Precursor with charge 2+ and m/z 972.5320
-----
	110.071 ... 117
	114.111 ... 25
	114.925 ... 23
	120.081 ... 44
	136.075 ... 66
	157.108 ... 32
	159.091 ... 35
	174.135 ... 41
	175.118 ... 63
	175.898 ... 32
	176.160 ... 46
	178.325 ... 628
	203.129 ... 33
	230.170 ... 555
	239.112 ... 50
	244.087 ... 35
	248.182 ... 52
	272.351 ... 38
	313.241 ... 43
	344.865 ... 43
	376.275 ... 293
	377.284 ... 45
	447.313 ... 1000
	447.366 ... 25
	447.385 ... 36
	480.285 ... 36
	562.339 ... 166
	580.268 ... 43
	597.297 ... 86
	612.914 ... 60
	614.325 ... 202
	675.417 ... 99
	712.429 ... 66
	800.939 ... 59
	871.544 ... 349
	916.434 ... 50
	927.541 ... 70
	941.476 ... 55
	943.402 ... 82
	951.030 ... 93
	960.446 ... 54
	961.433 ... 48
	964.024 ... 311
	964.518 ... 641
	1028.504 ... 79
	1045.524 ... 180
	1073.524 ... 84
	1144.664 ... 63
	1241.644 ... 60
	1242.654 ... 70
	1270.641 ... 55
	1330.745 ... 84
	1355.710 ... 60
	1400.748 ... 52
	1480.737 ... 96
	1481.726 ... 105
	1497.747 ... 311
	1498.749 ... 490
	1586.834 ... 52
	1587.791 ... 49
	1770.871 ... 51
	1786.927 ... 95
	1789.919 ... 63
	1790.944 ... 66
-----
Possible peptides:
- RNTLEWC(+57.02)LPVIDAK(+229.16) | 99%
Modified residues: carbamidomethylation on C7 and a TMT 6/10/11-plex tag on K14; Calculated monoisotopic mass: 1943.0502 Da; Bond coverage: 8 of 13; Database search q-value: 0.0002; Protein match: Coatomer subunit delta (ARCN1, P48444); Residues: 435-448; Observed mass: 1943.049 Da; Stretches of unproven order: R1-E5, P9-V10
Fragment annotation:
-----
	110.071 ... 117 = ?
	114.111 ... 25 = ?
	114.925 ... 23 = ?
	120.081 ... 44 = ?
	136.075 ... 66 = ?
	157.108 ... 32 = ?
	159.091 ... 35 = immonium W
	174.135 ... 41 = ?
	175.118 ... 63 = ?
	175.898 ... 32 = ?
	176.160 ... 46 = ?
	178.325 ... 628 = ?
	203.129 ... 33 = ?
	230.170 ... 555 = whole tag
	239.112 ... 50 = ?
	244.087 ... 35 = ?
	248.182 ... 52 = ?
	272.351 ... 38 = ?
	313.241 ... 43 = ?
	344.865 ... 43 = ?
	376.275 ... 293 = y1
	377.284 ... 45 = ?
	447.313 ... 1000 = y2
	447.366 ... 25 = ?
	447.385 ... 36 = ?
	480.285 ... 36 = ?
	562.339 ... 166 = y3
	580.268 ... 43 = ?
	597.297 ... 86 = b5-NH3
	612.914 ... 60 = ?
	614.325 ... 202 = b5
	675.417 ... 99 = y4
	712.429 ... 66 = ?
	800.939 ... 59 = ?
	871.544 ... 349 = y6
	916.434 ... 50 = ?
	927.541 ... 70 = ?
	941.476 ... 55 = ?
	943.402 ... 82 = b7-NH3
	951.030 ... 93 = ?
	960.446 ... 54 = b7
	961.433 ... 48 = ?
	964.024 ... 311 = precursor-NH3++
	964.518 ... 641 = precursor-NH3++ iso1
	1028.504 ... 79 = ?
	1045.524 ... 180 = a8
	1073.524 ... 84 = b8
	1144.664 ... 63 = y8
	1241.644 ... 60 = ?
	1242.654 ... 70 = ?
	1270.641 ... 55 = ?
	1330.745 ... 84 = y9
	1355.710 ... 60 = ?
	1400.748 ... 52 = ?
	1480.737 ... 96 = b12-NH3
	1481.726 ... 105 = ?
	1497.747 ... 311 = b12
	1498.749 ... 490 = b12 iso1
	1586.834 ... 52 = ?
	1587.791 ... 49 = ?
	1770.871 ... 51 = ?
	1786.927 ... 95 = ?
	1789.919 ... 63 = ?
	1790.944 ... 66 = ?
-----

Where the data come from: Sample organism: Homo sapiens. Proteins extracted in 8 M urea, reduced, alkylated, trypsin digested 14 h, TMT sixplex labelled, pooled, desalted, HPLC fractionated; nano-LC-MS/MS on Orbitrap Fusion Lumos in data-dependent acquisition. Sample conditions: material: cultured cells. Protein digestion was performed with trypsin. MS2 spectra: HCD, acquired on Orbitrap Fusion Lumos.